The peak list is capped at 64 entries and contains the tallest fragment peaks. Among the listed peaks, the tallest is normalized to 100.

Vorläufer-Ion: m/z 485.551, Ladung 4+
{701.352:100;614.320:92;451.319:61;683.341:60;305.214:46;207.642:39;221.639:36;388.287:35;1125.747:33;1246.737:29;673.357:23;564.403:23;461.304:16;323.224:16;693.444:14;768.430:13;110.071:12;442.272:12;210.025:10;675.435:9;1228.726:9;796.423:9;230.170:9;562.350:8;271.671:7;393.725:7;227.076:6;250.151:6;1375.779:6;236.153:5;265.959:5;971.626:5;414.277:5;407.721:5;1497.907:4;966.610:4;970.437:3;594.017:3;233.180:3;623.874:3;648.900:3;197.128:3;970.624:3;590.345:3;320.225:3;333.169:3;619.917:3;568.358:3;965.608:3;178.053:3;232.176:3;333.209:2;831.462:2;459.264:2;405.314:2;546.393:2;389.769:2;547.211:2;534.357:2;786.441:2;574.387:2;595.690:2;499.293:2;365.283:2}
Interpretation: (+304.21)-HGDSLK(+304.21)EIK(+304.21)
Assignment confidence: confident
Chemical formula: C68[13C]21H150N16[15N]6O24
Theoretical neutral mass: 1938.1720 Da
Residues the ladder does not order: none
Marked peaks:
110.07  immonium H
221.64  b_1++
250.15  b_2++
305.21  cleaved tag
407.72  b_5++
414.28  a_1+
442.27  b_1+
451.32  y_1+
459.26  b_7+++
499.29  b_2+
534.36  int(K(+304.21)E-CO)
546.39  y_2-H2O+
562.35  int(K(+304.21)E)
564.40  y_2+
614.32  b_3+
619.92  y_5++
623.87  b_6++
673.36  a_4+
675.44  y_3-H2O+
683.34  b_4-H2O+
693.44  y_3+
701.35  b_4+
796.42  b_5-H2O+
1125.75  y_4+
1228.73  b_6-H2O+
1246.74  b_6+
1375.78  b_7+
1497.91  y_8+

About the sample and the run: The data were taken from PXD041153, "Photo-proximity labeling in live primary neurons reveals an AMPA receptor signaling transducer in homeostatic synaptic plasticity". Source organism: Rattus norvegicus. Antibody-directed photo-proximity biotinylation in live neurons, streptavidin enrichment, digestion, TMT labelling and fractionation; nanoLC C18 120 min gradient on Orbitrap Exploris 480 with FAIMS (-50/-57/-64 V), positive DDA, HCD. Experimental condition: material: primary neurons. Enzyme: trypsin. Instrument used: Orbitrap Exploris 480. Where isotope peaks gave a fragment's charge, it was converted to its singly charged m/z.